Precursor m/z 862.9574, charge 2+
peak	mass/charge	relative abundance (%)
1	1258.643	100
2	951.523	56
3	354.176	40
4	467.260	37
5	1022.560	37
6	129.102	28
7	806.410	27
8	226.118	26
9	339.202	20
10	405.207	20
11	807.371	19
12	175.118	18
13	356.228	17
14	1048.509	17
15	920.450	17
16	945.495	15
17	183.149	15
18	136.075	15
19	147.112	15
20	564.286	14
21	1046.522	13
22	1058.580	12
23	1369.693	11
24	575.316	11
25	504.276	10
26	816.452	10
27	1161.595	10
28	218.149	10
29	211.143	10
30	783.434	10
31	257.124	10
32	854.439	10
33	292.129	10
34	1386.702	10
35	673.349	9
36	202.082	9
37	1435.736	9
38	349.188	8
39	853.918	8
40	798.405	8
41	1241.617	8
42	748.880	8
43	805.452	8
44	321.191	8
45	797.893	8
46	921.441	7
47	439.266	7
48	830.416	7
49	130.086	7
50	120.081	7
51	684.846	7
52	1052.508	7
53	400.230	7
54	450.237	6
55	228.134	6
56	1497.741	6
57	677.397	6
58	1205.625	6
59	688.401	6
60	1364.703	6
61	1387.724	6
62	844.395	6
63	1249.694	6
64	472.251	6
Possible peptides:
  LPQQPIQLNESQMAK, probability 0.99
Elemental formula: C74H125N21O24S; Monoisotopic mass: 1723.8927 Da; Error: +4.4 ppm; Share of listed intensity explained: 58%; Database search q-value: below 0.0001; Protein match: TOM1-like protein 2 (A0A7M7G7Z7); Protein's organism: Nasonia vitripennis; Measured neutral mass: 1723.900 Da
Interpreted peaks: {"y1-H2O": 129.102, "y1-NH3": 130.086, "y1": 147.112, "a2": 183.149, "b2": 211.143, "y2": 218.149, "int PQ": 226.118, "int LN": 228.134, "int QQ": 257.124, "b3-H2O": 321.191, "b3": 339.202, "y3": 349.188, "int PQQ": 354.176, "a4": 439.266, "b4-NH3": 450.237, "b4": 467.260, "y5": 564.286, "b6": 677.397, "y12-H2O++": 684.846, "y13-H2O++": 748.880, "y14-NH3++": 797.893, "b7": 805.452, "y14++": 806.410, "y7": 807.371, "precursor-NH3++": 854.439, "y8": 920.450, "y9": 1048.509, "y10": 1161.595, "y11-NH3": 1241.617, "y11": 1258.643, "y12": 1386.702, "y13-NH3": 1497.741}
Likely also present: SNTGSAM(ox)LEQLAVTER, charge 2, m/z 861.92; its peaks: y1 175.118, b2 202.082, y3 405.207, y4 504.276, y5 575.316, y6 688.401, y7 816.452, y8 945.495, y9 1058.580, y10 1205.625

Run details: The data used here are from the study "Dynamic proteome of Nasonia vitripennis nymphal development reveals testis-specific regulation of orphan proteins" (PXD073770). The origin of the sample is Nasonia vitripennis. Enzyme used for proteolysis: trypsin. Spectrometer: Q Exactive HF.